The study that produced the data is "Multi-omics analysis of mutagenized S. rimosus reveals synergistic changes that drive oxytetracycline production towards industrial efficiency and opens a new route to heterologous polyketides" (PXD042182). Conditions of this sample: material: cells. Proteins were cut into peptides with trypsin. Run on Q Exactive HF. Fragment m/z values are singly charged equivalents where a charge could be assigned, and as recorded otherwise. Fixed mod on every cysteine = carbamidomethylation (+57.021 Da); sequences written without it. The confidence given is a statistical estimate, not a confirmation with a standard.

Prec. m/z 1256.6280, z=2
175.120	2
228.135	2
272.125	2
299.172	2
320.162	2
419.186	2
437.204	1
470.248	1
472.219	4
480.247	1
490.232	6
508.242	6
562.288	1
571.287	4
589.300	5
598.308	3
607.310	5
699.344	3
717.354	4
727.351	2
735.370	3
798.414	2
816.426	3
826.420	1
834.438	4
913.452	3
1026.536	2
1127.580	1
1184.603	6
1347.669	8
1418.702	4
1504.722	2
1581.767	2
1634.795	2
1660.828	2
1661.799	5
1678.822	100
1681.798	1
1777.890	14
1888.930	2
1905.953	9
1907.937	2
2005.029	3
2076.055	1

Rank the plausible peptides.
- STTFAVQVPYAYGTLSVEQGTHR, almost certain

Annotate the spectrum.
{"y1+": 175.120, "VQ internal": 228.135, "b3-H2O+": 272.125, "AVQ internal": 299.172, "TFA internal": 320.162, "b4+": 437.204, "y4+": 470.248, "a5+": 480.247, "b5-H2O+": 490.232, "b5+": 508.242, "b6-H2O+": 589.300, "y5+": 598.308, "b6+": 607.310, "b7-H2O+": 717.354, "y6+": 727.351, "b7+": 735.370, "b8-H2O+": 816.426, "y7+": 826.420, "b8+": 834.438, "y8+": 913.452, "y9+": 1026.536, "y10+": 1127.580, "y11+": 1184.603, "y12+": 1347.669, "y13+": 1418.702, "y14+": 1581.767, "y15-NH3+": 1661.799, "y15+": 1678.822, "y16+": 1777.890, "y17-NH3+": 1888.930, "y17+": 1905.953, "y18+": 2005.029, "y19+": 2076.055}

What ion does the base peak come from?
The signal at m/z 1678.822 corresponds to y15+, namely the last 15 residues (PYAYGTLSVEQGTHR), charge 1+.

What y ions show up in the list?
y1, y4, y5, y6, y7, y8, y9, y10, y11, y12, y13, y14, y15, y16, y17, y18 and y19.